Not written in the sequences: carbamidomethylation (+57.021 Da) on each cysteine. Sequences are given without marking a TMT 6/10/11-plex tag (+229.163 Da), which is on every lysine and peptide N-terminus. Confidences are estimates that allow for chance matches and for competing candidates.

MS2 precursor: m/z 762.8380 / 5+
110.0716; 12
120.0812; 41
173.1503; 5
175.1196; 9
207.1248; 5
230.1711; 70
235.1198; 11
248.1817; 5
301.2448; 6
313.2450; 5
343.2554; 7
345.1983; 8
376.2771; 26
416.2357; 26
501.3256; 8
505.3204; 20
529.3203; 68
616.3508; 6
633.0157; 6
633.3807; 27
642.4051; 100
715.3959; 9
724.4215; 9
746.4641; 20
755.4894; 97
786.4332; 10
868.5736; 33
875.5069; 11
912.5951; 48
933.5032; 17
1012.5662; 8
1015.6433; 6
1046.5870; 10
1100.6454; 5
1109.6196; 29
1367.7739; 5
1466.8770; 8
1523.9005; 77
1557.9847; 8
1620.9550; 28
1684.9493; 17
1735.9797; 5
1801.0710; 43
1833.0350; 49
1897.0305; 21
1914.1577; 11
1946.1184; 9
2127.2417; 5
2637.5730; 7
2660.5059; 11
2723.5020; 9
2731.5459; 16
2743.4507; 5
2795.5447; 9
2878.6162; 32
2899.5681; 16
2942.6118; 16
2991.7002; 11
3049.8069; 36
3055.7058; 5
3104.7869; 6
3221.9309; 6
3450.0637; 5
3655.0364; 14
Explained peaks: 110.0716: Imm-H | 120.0812: Imm-F | 207.1248: int(PH-CO) | 230.1711: tag ion | 235.1198: int(PH) | 345.1983: b1 | 376.2771: y1 | 416.2357: b2 | 501.3256: a3 | 505.3204: y2 | 529.3203: b3 | 616.3508: y3-NH3 | 633.0157: y12³⁺ | 633.3807: y3 | 642.4051: b4 | 715.3959: int(NKQD) | 746.4641: y4 | 755.4894: b5 | 868.5736: b6 | 875.5069: y5 | 1012.5662: y6 | 1015.6433: b7 | 1109.6196: y7 | 1466.8770: y8 | 1557.9847: b10 | 1620.9550: y10-CH4SO | 1684.9493: y10 | 1735.9797: y11-CH4SO | 1801.0710: b12 | 1833.0350: y12-CH4SO | 1897.0305: y12 | 1914.1577: b13 | 1946.1184: y13-CH4SO | 2637.5730: b18-CH4SO | 2660.5059: y17-CH4SO | 2731.5459: y18-CH4SO | 2795.5447: y18 | 2878.6162: y19-CH4SO | 2942.6118: y19 | 2991.7002: y20-CH4SO | 3055.7058: y20 | 3104.7869: y21-CH4SO
Peptide matches:
1. DAIILIFANKQDLPDAM(ox)KPHEIQEK	0.99
PTMs: oxidation on M17
Calculated monoisotopic mass: 3809.1573 Da
Precursor mass error: -1.0 ppm
Backbone bonds with an ion: 19 of 24
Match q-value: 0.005
Protein's organism: Homo sapiens

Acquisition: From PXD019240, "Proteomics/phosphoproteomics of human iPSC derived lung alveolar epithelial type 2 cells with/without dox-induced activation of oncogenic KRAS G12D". The sample was obtained from Homo sapiens. The sample: strain: iPSC line with NKX2-1 GFP and SFTPC tdTomato reporters; material: iPSC-derived alveolar epithelial type 2 cells; genotype: doxycycline-inducible KRAS G12D in AAVS1; extract: whole proteome; tmt mix: doxycycline vs vehicle. Enzymatic digestion was performed using trypsin. Recorded on Q Exactive HF-X. Multiply charged fragments may be listed at their singly charged m/z, since the data were charge-deconvoluted.